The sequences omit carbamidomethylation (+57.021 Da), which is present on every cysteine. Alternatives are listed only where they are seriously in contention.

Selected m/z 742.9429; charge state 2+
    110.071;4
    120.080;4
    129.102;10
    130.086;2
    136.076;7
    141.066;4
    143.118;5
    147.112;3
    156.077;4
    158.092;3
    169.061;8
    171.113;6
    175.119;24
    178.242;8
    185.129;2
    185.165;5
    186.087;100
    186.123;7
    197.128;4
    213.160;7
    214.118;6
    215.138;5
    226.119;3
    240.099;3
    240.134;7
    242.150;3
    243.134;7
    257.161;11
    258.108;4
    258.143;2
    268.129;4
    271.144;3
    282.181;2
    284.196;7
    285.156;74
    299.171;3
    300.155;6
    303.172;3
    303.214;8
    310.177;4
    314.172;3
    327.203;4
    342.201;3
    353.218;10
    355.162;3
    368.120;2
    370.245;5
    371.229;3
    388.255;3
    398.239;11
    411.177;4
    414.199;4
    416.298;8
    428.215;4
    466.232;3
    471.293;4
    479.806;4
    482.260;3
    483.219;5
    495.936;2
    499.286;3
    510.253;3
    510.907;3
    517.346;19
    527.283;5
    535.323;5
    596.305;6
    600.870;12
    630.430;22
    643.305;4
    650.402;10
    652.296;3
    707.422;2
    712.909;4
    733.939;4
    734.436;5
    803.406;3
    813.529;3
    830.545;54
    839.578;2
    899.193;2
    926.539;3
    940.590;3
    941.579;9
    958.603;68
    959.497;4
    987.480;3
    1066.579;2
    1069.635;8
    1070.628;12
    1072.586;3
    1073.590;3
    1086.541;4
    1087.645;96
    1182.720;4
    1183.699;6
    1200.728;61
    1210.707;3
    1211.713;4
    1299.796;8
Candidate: ANVLEQSLLTLKR (confidence 99%)
Modifications: none
Formula: C65H117N19O20
Calculated monoisotopic mass: 1483.8722 Da
Error: -0.7 ppm
Precursor neutral mass: 1483.871 Da
Order not shown by the fragments: S7-L8
Peak labels: 186.087 b2, 1087.645 y9, 285.156 b3, 958.603 y8, 1200.728 y10, 830.545 y7, 175.119 y1, 630.430 y5, 517.346 y4, 600.870 y10(2+), 1070.628 y9-NH3, 398.239 b4, 257.161 a3, 650.402 y11(2+), 941.579 y8-NH3, 1069.635 y9-H2O, 416.298 y3, 303.214 y2, 1299.796 y11, 169.061 b2-NH3, 243.134 internal LE, 213.160 internal VL, 186.123 internal NV-CO, 214.118 internal NV, 1183.699 y10-NH3, 185.165 internal VL-CO, 734.436 precursor-NH3(2+), 370.245 a4, 527.283 b5, 535.323 y9-H2O(2+), 215.138 internal LT, 258.108 internal EQ, 479.806 y8(2+), 733.939 precursor-H2O(2+), 327.203 internal NVL, 471.293 y8-NH3(2+), 268.129 b3-NH3, 1182.720 y10-H2O, 197.128 internal LT-H2O, 940.590 y8-H2O, 499.286 a5, 158.092 a2, 510.253 b5-NH3, 342.201 internal VLE, 240.099 internal EQ-H2O, 707.422 y12(2+)

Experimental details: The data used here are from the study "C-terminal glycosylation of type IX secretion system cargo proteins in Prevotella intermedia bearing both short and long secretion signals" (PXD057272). Material from Prevotella intermedia ATCC 25611 = DSM 20706 was analysed. Experimental condition: strain: ATCC 25611; medium: brain-heart infusion and tryptic soy broth with hemin, vitamin K and cysteine; time: 24 h growth. Digestion: trypsin. Spectrometer: Orbitrap Fusion Lumos.